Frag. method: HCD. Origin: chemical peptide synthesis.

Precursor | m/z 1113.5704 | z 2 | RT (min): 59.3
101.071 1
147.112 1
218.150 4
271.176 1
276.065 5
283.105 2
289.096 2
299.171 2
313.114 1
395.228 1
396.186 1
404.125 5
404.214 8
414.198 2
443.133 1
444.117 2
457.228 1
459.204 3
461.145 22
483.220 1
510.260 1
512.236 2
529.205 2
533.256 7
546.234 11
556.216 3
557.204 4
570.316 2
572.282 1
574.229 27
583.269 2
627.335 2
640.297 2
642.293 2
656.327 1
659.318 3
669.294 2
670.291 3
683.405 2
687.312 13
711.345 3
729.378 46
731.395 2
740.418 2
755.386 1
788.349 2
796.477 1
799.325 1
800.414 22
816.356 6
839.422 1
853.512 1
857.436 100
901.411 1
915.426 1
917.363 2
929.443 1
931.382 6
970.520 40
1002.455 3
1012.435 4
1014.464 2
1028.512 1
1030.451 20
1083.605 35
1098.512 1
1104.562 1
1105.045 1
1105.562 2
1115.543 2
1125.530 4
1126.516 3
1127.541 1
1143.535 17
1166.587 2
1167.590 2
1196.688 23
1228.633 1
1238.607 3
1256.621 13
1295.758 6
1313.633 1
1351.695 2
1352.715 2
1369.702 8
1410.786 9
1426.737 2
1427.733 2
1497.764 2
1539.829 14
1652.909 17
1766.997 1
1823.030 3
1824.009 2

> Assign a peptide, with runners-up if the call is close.
DC(+57.02)QGIIEDVILLGAPVEGEAK
Reliability: almost certain

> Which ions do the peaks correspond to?
mz,ion
857.436,y9
729.378,y7
970.520,y10
1083.605,y11
574.229,b5
1196.688,y12
800.414,y8
461.145,b4
1030.451,b9
1143.535,b10
1652.909,y16
1539.829,y15
687.312,b6
1256.621,b11
546.234,a5
1410.786,y14
404.214,y4
1369.702,b12
533.256,y5
1295.758,y13
816.356,b7
931.382,b8
404.125,b3
276.065,b2
1012.435,b9-H2O
557.204,b5-NH3
1125.530,b10-H2O
218.150,y2
659.318,a6
1002.455,a9
1238.607,b11-H2O
1126.516,b10-NH3
670.291,b6-NH3
459.204,internal C(+57.02)QGI
556.216,b5-H2O
1823.030,y18
444.117,b4-NH3
1427.733,b13 isotope
1426.737,b13
289.096,internal C(+57.02)Q
1115.543,a10
583.269,internal PVEGEA
299.171,internal QGI
512.236,internal PVEGE
1497.764,b14
1351.695,b12-H2O
101.071,Imm-Q
799.325,b7-NH3
443.133,b4-H2O
147.112,y1
839.422,y9-H2O
1104.562,precursor-H2O++
457.228,internal IEDV